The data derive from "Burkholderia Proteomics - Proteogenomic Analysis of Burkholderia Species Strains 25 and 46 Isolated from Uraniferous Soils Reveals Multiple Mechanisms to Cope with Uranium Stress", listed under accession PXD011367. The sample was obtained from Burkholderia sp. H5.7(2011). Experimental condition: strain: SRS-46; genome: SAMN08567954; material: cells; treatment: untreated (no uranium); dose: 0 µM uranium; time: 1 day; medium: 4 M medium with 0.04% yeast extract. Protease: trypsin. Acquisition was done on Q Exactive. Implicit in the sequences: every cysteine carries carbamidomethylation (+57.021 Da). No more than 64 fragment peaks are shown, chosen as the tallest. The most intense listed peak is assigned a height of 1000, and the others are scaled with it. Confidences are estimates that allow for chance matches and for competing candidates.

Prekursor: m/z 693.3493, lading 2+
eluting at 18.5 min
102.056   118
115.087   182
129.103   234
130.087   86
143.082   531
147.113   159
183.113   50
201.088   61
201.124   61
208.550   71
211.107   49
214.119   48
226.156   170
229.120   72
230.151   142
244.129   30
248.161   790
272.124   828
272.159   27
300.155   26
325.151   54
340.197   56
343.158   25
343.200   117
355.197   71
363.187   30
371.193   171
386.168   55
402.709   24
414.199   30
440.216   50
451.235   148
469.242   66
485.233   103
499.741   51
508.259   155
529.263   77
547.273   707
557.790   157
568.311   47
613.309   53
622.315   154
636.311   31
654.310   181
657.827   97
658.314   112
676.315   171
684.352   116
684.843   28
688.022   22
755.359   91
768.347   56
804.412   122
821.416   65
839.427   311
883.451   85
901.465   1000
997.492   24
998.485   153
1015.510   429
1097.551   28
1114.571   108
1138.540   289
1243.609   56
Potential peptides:
1. AAEVNPKEPSDTK - high
Modified residues: none; Chemical formula: C58H96N16O23; Precursor mass error: +0.4 ppm; Cleavages seen: 11 of 12; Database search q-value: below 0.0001
Peak labels:
102.056 Imm-E
115.087 a2+
129.103 y1-H2O+
130.087 y1-NH3+
143.082 b2+
147.113 y1+
201.088 internal-AE
201.124 internal-EV-CO
211.107 internal-EV-H2O
214.119 internal-VN
226.156 internal-PK
229.120 internal-EV
230.151 y2-H2O+
244.129 a3+
248.161 y2+
272.124 b3+
300.155 internal-AEV
340.197 internal-NPK
343.200 a4+
355.197 internal-PKE
363.187 y3+
371.193 b4+
402.709 y7++
414.199 internal-AEVN
440.216 internal-EVNP
451.235 y8++
469.242 internal-NPKE
485.233 b5+
499.741 y9-NH3++
508.259 y9++
529.263 y5-H2O+
547.273 y5+
557.790 y10++
613.309 y11-H2O++
622.315 y11++
654.310 internal-PKEPSD
657.827 y12++
658.314 y6-H2O+
676.315 y6+
684.352 p-H2O++
684.843 p-NH3++
804.412 y7+
821.416 b8-H2O+
839.427 b8+
883.451 y8-H2O+
901.465 y8+
997.492 y9-H2O+
998.485 y9-NH3+
1015.510 y9+
1097.551 y10-NH3+
1114.571 y10+
1138.540 b11+
1243.609 y11+